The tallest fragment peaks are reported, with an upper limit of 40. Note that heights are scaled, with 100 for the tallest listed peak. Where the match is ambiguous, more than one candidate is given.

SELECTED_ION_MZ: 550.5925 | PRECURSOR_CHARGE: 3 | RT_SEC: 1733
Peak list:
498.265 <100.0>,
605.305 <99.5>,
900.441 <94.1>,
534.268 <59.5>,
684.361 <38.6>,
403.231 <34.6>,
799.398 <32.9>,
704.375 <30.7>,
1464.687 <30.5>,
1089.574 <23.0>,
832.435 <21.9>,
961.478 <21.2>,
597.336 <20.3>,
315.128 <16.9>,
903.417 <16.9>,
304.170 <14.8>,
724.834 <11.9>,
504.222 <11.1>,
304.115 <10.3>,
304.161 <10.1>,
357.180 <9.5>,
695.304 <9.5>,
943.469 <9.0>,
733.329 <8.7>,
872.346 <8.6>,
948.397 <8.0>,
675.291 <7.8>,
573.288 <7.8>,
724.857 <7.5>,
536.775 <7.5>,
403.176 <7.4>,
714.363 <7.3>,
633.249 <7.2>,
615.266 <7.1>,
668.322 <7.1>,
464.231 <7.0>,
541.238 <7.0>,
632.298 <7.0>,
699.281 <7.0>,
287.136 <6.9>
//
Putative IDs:
1. GQEDMKEQVAMVER	almost certain, 99%
Modifications: none
Elemental formula: C66H112N20O25S2
Explained intensity: 45%
Neutral mass: 1648.756 Da
Order not shown by the fragments: G1-Q2, D4-M5, E13-R14
Matched peaks:
ion	m/z
a(3)	287.14
y(2)	304.16
b(3)	315.13
y(3)	403.23
y(4)	534.27
y(9)-NH3^2	536.78
y(5)	605.31
b(11)-H2O^2	615.27
y(11)^2	668.32
y(6)	704.38
y(7)	832.44
y(8)-H2O	943.47
y(8)	961.48
y(9)	1089.57
y(12)	1464.69

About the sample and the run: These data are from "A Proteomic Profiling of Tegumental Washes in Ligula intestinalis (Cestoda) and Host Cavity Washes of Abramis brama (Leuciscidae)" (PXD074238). The study characterises the host–parasite interface between Ligula intestinalis plerocercoids and their fish host, the common bream. Proteomes of tegumental washes from the parasite surface and of body cavity washes from infected and uninfected bream were compared, with each sample run in duplicate. Recorded for this sample: extract: PBS wash with protease inhibitors. Proteins were cut into peptides with trypsin. MS/MS acquired on timsTOF Pro.